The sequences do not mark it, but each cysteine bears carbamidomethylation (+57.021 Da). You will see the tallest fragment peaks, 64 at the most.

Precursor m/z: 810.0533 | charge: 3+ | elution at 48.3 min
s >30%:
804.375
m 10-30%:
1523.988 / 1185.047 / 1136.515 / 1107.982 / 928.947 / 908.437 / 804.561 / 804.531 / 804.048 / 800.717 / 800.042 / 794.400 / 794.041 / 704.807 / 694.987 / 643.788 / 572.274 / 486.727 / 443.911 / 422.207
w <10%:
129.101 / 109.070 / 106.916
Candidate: RGVSGDRDENSFSLNSSISSSAR
Confidence: 90%
Theoretical neutral mass: 2427.1375 Da; Precursor error: +0.3 ppm; Cleavages seen: 6 of 22; Source protein: Microtubule-associated protein 2 (MAP2, P11137); Protein positions: 1552-1574
Peak labels: y8 (794.400), y9 +N (908.437), y17++ (928.947), y22++ (1136.515), b6 (572.274), b8++ +RD (422.207), b9++ +E (486.727), precursor-H2O+++ (804.048), precursor-NH3+++ (804.375)

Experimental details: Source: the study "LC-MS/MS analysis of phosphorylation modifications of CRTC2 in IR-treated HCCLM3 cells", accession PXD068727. Taxon: Homo sapiens. Recorded for this sample: strain: HCCLM3; material: cells; treatment: ionizing irradiation; extract: CRTC2 pull-down, tryptic digest. Proteins were cut into peptides with trypsin. Note that the data were acquired on Orbitrap Eclipse with HCD fragmentation.